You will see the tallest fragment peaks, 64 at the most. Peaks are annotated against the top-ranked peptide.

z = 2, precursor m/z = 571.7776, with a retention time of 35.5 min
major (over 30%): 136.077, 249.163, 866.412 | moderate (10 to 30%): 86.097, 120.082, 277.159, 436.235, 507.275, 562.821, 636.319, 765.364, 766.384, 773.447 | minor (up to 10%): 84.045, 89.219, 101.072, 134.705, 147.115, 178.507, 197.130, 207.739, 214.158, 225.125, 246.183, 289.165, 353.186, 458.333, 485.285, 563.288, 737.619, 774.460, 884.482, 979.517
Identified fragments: 289.17 [y3], 436.24 [y4], 507.28 [y5], 636.32 [y6], 765.36 [y7], 866.41 [y8], 277.16 [b2], 249.16 [a2], 84.05 [Imm-E-18], 86.10 [Imm-L/I], 120.08 [Imm-F], 136.08 [Imm-Y]
Candidates, best first:
#1 YITEEAFGGR 99%
Mods: none
Theoretical neutral mass: 1141.5404 Da
Precursor mass error: +0.2 ppm
Explained intensity: 72%
Bond coverage: 6 of 9
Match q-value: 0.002
Observed mass: 1141.541 Da

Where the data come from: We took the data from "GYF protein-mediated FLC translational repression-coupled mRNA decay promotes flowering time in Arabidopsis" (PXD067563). Organism: Arabidopsis thaliana. Sample conditions: material: seedlings; time: 1 week old; genotype: gyf-1 complemented with pGYF1-GYF1-GFP; treatment: GFP-Trap pull-down; extract: GFP-Trap immunoprecipitate, on-bead digest. Peptides were produced with trypsin as the protease. The instrument was Orbitrap Eclipse, and the fragmentation method was HCD.